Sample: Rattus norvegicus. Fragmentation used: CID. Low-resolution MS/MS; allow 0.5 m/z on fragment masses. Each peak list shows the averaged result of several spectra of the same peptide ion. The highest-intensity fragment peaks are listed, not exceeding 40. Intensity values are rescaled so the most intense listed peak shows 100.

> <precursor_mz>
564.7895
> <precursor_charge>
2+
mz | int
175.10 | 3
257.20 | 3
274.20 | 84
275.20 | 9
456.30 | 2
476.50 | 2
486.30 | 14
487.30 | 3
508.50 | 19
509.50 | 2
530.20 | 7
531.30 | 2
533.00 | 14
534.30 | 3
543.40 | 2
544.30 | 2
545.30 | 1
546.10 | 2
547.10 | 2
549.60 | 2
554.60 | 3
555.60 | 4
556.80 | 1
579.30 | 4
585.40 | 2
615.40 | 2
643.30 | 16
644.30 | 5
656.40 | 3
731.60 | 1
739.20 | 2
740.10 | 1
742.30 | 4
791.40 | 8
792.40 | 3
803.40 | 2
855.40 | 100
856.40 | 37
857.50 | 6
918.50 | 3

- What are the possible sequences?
  IPDM(ox)AVPDVR
How sure: almost certain

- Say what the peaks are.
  {"y1": 175.10, "y2-NH3": 257.20, "y2": 274.20, "y4": 486.30, "y4 iso1": 487.30, "y9++": 508.50, "b5": 544.30, "y5": 585.40, "b6": 643.30, "b6 iso1": 644.30, "y6": 656.40, "b8": 855.40, "b8 iso1": 856.40, "y8": 918.50}